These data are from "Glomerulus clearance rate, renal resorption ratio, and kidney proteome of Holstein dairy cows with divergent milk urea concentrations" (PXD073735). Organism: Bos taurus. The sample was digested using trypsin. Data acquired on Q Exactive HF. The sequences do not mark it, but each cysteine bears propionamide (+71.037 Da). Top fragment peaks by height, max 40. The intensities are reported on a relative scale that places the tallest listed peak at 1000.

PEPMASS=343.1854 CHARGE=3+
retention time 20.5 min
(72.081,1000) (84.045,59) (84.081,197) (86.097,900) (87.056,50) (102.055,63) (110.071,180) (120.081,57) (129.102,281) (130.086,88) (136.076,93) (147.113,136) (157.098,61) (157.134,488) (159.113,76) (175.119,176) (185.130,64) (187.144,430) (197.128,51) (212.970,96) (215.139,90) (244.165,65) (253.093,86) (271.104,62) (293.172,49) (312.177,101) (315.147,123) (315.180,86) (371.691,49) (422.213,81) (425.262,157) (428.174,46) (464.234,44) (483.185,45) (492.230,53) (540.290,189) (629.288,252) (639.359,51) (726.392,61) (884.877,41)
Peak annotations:
- y1 +K, 147.113
- y4 +DTE, 492.230
- y5 +H, 629.288
- y5++, 315.147
- y6++ +I, 371.691
- y7++ +T, 422.213
- b2 +AL, 185.130
- y1-H2O, 129.102
- y1-NH3, 130.086
- a2, 157.134
- internal HDTE, 483.185
- E-H2O immonium, 84.045
- K-NH3 immonium, 84.081
- L/I immonium, 86.097
- E immonium, 102.055
- H immonium, 110.071
Match: ALTIHDTEK
Reliability: 0.99
Lower-ranked matches: none
Modifications: none | Elemental formula: C44H74N12O16 | Calculated monoisotopic mass: 1026.5346 Da | Precursor error: -0.2 ppm | Matched intensity: 49% | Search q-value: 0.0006 | Protein's organism: Bos taurus